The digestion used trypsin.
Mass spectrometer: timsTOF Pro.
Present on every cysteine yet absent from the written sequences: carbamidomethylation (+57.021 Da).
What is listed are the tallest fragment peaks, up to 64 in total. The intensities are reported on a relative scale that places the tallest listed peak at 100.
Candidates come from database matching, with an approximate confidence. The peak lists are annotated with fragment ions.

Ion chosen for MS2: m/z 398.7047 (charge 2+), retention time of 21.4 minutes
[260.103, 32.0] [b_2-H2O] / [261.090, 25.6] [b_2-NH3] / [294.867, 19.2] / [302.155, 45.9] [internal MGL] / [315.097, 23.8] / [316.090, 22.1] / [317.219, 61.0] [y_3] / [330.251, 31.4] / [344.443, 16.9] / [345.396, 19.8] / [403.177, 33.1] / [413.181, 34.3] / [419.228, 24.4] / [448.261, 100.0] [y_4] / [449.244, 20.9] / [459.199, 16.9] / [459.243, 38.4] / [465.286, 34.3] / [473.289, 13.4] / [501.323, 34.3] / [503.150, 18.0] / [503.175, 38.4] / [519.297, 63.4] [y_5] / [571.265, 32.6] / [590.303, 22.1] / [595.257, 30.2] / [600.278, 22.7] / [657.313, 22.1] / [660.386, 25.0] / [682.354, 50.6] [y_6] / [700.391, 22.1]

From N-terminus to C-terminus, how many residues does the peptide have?
Its length is 7 residues.

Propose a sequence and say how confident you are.
NYAMGLK (confidence 0.98)

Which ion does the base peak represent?
Identity of m/z 448.261: y_4 - the last 4 residues (MGLK), charge 1+.

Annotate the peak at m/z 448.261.
m/z 448.261: y_4, the last 4 residues (MGLK), charge 1+.